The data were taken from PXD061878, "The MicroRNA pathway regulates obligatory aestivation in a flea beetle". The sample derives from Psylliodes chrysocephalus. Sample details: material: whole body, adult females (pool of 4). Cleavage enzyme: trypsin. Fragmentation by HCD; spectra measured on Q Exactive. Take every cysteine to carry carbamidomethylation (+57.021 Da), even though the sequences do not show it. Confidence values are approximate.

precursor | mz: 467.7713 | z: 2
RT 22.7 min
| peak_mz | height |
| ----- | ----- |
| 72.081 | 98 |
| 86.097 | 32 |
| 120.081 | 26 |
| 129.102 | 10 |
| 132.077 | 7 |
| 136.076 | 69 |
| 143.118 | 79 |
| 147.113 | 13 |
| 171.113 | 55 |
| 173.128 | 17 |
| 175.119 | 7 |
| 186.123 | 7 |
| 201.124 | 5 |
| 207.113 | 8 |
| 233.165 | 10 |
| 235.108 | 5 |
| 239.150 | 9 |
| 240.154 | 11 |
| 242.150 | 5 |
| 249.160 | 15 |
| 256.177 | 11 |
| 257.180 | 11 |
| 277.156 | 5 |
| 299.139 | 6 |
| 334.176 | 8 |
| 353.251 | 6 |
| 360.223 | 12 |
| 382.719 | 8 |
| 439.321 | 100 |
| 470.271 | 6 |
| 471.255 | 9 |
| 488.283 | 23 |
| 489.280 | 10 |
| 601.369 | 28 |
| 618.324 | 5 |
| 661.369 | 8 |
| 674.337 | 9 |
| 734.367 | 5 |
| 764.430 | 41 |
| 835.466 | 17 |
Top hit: VAYLQNVK, 0.99
Modified residues: none
Calculated monoisotopic mass: 933.5284 Da
Precursor error: -0.3 ppm
Backbone bonds with an ion: 6 of 7
Protein: NIPSNAP domain-containing protein (PSYICH_LOCUS609, A0A9P0G696)
Protein positions: 68-75
Protein's organism: Psylliodes chrysocephalus
Stretches of unproven order: N6-V7
Fragment assignments: 147.113 (y1+) | 360.223 (y3+) | 488.283 (y4+) | 601.369 (y5+) | 764.430 (y6+) | 382.719 (y6++) | 835.466 (y7+) | 171.113 (b2+) | 334.176 (b3+) | 129.102 (y1-H2O+) | 470.271 (y4-H2O+) | 471.255 (y4-NH3+) | 143.118 (a2+) | 207.113 (int. AY-CO) | 235.108 (int. AY) | 242.150 (int. LQ) | 249.160 (int. YL-CO) | 277.156 (int. YL) | 72.081 (imm(V)) | 86.097 (imm(L/I)) | 136.076 (imm(Y))